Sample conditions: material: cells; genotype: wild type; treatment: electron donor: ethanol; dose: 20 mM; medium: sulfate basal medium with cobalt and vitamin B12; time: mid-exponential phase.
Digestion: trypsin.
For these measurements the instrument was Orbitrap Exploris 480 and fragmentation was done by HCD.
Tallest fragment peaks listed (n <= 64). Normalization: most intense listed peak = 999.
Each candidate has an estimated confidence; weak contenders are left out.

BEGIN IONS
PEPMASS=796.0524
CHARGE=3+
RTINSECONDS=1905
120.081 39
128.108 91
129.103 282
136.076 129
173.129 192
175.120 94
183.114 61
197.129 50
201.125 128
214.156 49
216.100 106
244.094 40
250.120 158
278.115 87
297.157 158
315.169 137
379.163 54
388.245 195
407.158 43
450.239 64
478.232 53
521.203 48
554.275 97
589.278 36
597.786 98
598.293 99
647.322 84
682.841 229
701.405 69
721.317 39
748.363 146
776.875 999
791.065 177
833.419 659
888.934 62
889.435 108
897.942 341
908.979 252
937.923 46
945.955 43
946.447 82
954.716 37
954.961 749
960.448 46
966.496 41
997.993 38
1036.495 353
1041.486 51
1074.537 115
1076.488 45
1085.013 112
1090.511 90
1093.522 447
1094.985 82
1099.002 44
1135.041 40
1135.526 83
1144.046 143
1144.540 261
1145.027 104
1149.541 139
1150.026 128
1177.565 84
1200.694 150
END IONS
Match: VTNYNELGMAVSPSWSFDGRR (confident, 99%)
Formula: C104H156N30O33S; Calculated monoisotopic mass: 2385.1172 Da; Precursor error: +7.6 ppm; Matched intensity: 78%; Bonds covered: 14 of 20; Measured neutral mass: 2385.135 Da; Residues the ladder does not order: P13-D18, G19-R20
Annotation: 175.120 [y1], 388.245 [y3], 554.275 [y9++], 597.786 [y10++], 647.322 [y11++], 682.841 [y12++], 748.363 [y13++], 776.875 [y14++], 833.419 [y15++], 897.942 [y16++], 954.961 [y17++], 1036.495 [y18++], 1093.522 [y19++], 1144.046 [y20++], 201.125 [b2], 315.169 [b3], 478.232 [b4], 721.317 [b6], 1090.511 [y9-NH3], 589.278 [y10-NH3++], 888.934 [y16-H2O++], 889.435 [y16-NH3++], 945.955 [y17-H2O++], 946.447 [y17-NH3++], 1085.013 [y19-NH3++], 1135.041 [y20-H2O++], 1135.526 [y20-NH3++], 183.114 [b2-H2O], 297.157 [b3-H2O], 1076.488 [b10-NH3], 173.129 [a2], 450.239 [a4], 216.100 [TN internal], 244.094 [NE internal], 250.120 [NY-CO internal], 278.115 [NY internal], 379.163 [TNY internal], 407.158 [YNE internal], 521.203 [NYNE internal], 120.081 [F immonium], 136.076 [Y immonium], 598.293 [y10++ iso1], 1144.540 [y20++ iso1]